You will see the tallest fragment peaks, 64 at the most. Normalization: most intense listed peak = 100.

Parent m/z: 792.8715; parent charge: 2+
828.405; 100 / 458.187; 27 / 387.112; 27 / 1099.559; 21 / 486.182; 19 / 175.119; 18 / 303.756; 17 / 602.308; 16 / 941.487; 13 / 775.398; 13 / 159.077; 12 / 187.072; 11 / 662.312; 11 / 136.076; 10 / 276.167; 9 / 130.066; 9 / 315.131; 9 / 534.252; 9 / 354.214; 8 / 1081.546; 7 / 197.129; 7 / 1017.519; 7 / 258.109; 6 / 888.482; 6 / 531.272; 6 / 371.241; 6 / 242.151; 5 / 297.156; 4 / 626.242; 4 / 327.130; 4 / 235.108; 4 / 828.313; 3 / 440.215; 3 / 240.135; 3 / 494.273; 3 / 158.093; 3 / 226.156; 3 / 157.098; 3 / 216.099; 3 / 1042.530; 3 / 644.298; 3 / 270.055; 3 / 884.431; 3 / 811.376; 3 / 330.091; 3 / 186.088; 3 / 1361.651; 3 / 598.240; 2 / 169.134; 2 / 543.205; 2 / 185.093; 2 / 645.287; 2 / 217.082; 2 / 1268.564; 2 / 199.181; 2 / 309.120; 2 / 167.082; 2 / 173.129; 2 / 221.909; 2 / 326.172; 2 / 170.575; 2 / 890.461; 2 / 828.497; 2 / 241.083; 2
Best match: C(pyrocam)WGVGTIPEAC(cam)PVR
Certainty: 75%
Observed mass: 1583.728 Da
Peaks accounted for:
828.41  y7
458.19  a4
387.11  b3
1099.56  y10
486.18  b4
175.12  y1
602.31  y5
941.49  y8
159.08  int GT
354.21  y3-NH3
1081.55  y10-H2O
197.13  int PV
531.27  y4
371.24  y3
626.24  b6-H2O
158.09  y1-NH3
157.10  int GV
1042.53  y9
811.38  y7-NH3
330.09  b2
169.13  int PV-CO
543.21  b5

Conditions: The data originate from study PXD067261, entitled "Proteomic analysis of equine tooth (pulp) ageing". This one is from Equus caballus. Experimental condition: material: dental pulp of cheek tooth; extract: guanidine hydrochloride extract. enzyme=trypsin. The mass spectrometer used for acquisition was Q Exactive HF.